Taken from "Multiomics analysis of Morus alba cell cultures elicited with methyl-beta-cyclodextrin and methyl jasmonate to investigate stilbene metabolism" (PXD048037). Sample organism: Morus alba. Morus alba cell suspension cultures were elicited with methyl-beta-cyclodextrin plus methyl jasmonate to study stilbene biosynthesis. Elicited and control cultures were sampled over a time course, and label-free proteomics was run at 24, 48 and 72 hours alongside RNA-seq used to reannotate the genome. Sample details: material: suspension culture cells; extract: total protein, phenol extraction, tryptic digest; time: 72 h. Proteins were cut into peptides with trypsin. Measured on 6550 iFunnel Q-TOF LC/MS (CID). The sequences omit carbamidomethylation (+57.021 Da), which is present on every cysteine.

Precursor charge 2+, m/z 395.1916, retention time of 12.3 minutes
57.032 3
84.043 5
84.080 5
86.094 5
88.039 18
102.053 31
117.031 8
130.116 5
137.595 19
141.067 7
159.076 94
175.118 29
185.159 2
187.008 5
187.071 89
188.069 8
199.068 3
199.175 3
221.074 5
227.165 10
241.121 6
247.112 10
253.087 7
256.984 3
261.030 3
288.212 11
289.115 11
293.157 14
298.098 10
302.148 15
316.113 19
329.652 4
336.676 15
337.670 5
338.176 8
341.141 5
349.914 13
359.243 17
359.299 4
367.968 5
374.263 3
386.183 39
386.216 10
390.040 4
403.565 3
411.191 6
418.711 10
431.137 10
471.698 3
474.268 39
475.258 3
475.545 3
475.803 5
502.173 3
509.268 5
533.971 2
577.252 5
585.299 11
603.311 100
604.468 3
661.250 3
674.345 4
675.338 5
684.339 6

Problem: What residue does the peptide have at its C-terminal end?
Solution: Arginine, R.

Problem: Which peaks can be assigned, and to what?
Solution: 175.12 = y(1), 359.24 = y(3), 474.27 = y(4), 603.31 = y(5), 674.35 = y(6), 187.07 = b(2), 316.11 = b(3), 431.14 = b(4), 502.17 = b(5), 585.30 = y(5)-H2O, 293.16 = y(5)-H2O++, 298.10 = b(3)-H2O, 88.04 = a(1), 159.08 = a(2), 386.18 = precursor-H2O++, 86.09 = immonium L/I, 102.05 = immonium E

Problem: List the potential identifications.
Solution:
#1 DAEDAIR - high, 99%

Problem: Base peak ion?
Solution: The peak at m/z 603.311 comes from y(5), that is, the last 5 residues (EDAIR), charge 1+.